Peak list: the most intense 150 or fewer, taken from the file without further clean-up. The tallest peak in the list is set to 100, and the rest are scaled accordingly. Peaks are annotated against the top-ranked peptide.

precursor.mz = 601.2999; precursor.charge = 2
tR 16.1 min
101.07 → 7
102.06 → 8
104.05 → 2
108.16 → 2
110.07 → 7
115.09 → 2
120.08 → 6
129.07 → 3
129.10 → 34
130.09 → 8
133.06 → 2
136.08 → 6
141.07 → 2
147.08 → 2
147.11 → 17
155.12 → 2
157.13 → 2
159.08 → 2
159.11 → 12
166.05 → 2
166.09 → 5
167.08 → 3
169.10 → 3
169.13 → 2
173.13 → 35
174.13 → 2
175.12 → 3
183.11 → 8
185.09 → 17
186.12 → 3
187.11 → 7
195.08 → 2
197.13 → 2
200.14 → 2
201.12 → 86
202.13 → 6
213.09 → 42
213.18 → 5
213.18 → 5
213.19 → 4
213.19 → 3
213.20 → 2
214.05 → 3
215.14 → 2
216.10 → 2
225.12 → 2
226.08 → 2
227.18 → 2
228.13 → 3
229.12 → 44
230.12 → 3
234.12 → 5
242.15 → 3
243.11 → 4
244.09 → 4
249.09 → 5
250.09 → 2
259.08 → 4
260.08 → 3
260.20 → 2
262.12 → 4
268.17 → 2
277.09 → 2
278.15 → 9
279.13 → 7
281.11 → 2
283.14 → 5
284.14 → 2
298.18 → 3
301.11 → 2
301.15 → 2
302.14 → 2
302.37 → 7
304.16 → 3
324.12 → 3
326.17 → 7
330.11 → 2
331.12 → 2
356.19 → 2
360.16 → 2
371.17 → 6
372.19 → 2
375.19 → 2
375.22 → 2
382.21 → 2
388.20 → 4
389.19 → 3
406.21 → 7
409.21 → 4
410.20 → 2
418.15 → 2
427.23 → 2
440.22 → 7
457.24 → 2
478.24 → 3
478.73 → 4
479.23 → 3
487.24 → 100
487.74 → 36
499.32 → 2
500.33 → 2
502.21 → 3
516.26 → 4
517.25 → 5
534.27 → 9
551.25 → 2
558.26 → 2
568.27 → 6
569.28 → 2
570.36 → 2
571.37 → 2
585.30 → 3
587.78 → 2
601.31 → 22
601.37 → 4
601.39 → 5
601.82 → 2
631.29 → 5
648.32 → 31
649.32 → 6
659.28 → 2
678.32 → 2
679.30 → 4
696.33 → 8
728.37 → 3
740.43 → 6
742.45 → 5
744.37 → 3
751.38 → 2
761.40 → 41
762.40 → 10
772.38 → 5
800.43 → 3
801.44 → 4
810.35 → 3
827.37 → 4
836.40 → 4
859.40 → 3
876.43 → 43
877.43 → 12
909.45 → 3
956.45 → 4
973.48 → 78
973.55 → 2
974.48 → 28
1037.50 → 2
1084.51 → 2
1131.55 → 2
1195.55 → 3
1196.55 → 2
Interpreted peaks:
  487.24 y8++
  201.12 a2
  973.48 y8
  229.12 b2
  876.43 y7
  213.09 int PD
  761.40 y6
  487.74 y8++ iso1
  129.10 y1-H2O
  648.32 y5
  974.48 y8 iso1
  147.11 y1
  185.09 int PD-CO
  877.43 y7 iso1
  762.40 y6 iso1
  534.27 y4
  278.15 y2
  102.06 imm(E)
  130.09 y1-NH3
  696.33 int PDINQQ
  101.07 imm(Q)
  326.17 b3
  440.22 int PDIN
  406.21 y3
  649.32 y5 iso1
  202.13 a2 iso1
  568.27 int PDINQ
  371.17 int NQQ
  517.25 y4-NH3
  631.29 y5-NH3
  478.73 y8-NH3++
  243.11 int NQ
  956.45 y8-NH3
  516.26 y4-H2O
  388.20 y3-H2O
  389.19 y3-NH3
  228.13 int IN
  230.12 b2 iso1
  859.40 y7-NH3
  479.23 y8-NH3++ iso1
  502.21 int NQQM
  298.18 a3
  744.37 y6-NH3
  478.24 y8-H2O++
  1084.51 y9-H2O
  200.14 int IN-CO
  104.05 imm(M)
  356.19 int INQ
  569.28 int PDINQ iso1
Peptide matches:
1) VEPDINQQMK - 0.99
Elemental formula: C50H84N14O18S; Monoisotopic mass: 1200.5809 Da; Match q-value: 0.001

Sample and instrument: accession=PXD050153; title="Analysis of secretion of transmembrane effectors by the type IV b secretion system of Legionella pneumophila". The sample material stems from Legionella pneumophila. Enzymatic digestion was performed using trypsin. Measured on Q Exactive (HCD).